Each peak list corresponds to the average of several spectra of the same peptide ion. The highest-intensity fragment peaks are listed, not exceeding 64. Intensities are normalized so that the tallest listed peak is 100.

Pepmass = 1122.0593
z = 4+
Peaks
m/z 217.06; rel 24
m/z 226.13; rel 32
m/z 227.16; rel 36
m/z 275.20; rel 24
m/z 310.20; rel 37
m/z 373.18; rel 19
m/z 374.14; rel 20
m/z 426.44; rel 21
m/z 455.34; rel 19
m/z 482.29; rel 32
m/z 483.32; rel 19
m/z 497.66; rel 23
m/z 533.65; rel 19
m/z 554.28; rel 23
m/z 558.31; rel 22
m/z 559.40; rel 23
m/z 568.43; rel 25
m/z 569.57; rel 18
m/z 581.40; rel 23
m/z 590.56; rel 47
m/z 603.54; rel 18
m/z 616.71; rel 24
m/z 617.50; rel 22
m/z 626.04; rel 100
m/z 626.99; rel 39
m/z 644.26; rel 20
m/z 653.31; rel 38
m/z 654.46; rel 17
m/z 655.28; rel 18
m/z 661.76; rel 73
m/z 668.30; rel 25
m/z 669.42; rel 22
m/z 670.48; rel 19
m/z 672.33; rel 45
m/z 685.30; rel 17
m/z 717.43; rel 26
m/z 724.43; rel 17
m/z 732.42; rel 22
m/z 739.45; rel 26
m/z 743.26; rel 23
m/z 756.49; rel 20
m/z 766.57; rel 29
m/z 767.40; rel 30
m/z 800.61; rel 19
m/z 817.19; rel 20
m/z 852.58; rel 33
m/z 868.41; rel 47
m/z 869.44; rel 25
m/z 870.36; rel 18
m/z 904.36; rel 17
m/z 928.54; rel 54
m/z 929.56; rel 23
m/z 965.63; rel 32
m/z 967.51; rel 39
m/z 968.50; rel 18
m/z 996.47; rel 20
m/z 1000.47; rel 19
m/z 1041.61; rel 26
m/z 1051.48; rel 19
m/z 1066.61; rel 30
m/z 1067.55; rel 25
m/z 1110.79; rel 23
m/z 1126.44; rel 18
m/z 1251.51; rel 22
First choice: SEDDPQAQELAALIADKGPQAALAEISGLDANSEVVSEAVTAYK (90%)
Theoretical neutral mass: 4484.2082 Da; Matched intensity: 27%; Backbone bonds with an ion: 12 of 43; Order not shown by the fragments: S1-E2, D3-Q6, Q8-E9, L10-A22, L23-A24, E25-E34, S37-A39, T41-A42, Y43-K44
Fragment annotation:
m/z 217.06: b2
m/z 310.20: y2
m/z 482.29: y4
m/z 581.40: y5
m/z 644.26: a6
m/z 655.28: b6-NH3
m/z 672.33: b6
m/z 743.26: b7
m/z 868.41: y8
m/z 869.44: y8 13C
m/z 967.51: y9
m/z 968.50: y9 13C
m/z 1000.47: b9
m/z 1041.61: y20^2
m/z 1066.61: y10
m/z 1067.55: y10 13C
m/z 1110.79: b22^2

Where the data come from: The sample was prepared from Escherichia coli. Fragmentation method: HCD. Low-resolution MS/MS; allow 0.5 m/z on fragment masses.